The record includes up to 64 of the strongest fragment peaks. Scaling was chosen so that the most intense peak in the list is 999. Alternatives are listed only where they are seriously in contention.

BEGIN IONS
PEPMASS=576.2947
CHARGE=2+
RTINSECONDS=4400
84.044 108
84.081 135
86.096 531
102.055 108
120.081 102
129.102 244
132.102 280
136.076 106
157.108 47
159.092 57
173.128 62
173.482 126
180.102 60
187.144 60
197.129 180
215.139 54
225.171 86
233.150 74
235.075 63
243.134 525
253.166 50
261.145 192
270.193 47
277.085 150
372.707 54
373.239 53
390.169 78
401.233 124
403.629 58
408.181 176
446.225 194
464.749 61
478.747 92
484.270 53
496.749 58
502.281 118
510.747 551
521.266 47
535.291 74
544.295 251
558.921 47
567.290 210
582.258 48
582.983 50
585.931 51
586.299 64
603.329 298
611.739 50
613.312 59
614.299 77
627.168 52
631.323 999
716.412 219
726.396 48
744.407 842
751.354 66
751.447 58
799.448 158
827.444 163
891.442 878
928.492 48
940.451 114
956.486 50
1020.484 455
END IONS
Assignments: {"y1 +L": 132.10, "y2 +E": 261.15, "y3 +M[Oxidation]": 408.18, "y4 +L": 521.27, "y6 +TE": 751.35, "b2 +RL": 270.19, "b3 +M": 401.23, "b4 +T": 502.28, "b5 +E": 631.32, "b6 +L": 744.41, "b6^2+": 372.71, "b7 +M[Oxidation]": 891.44, "b7^2+": 446.23, "b8 +E": 1020.48, "b8^2+": 510.75, "y2-H2O": 243.13, "y3-H2O": 390.17, "b2-NH3": 253.17, "b4-H2O": 484.27, "b5-H2O": 613.31, "b5-NH3": 614.30, "b6-H2O": 726.40, "b7-CH4SO": 827.44, "b8-CH4SO": 956.49, "a3": 373.24, "a5": 603.33, "a6": 716.41, "precursor-CH4SO^2+": 544.30, "precursor-H2O^2+": 567.29, "internal M[Oxidation]E": 277.09, "immonium E-H2O": 84.04, "immonium L/I": 86.10, "immonium E": 102.06}
Best candidate: RLMTELM[Oxidation]EL
Certainty: almost certain
Modified residues: oxidation on M7
Elemental formula: C48H86N12O16S2
Precursor mass error: +1.9 ppm
Share of listed intensity explained: 76%
Bond coverage: 7 of 8
From protein: Probable C-mannosyltransferase DPY19L4 (DPY19L4, Q7Z388)
Species: Homo sapiens

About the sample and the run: The sample derives from Homo sapiens. Conditions of this sample: run type: fraction series; strain: SK-N-MC expressing HLA-A*02:01; material: cells; health: Ewing sarcoma; treatment: interferon gamma; dose: 100 IU/mL; time: 24 h; extract: HLA class I peptides (bb7.2 immunoprecipitation); fraction: 4. The samples were not digested with a protease. Fragmentation: HCD; instrument: Orbitrap Fusion.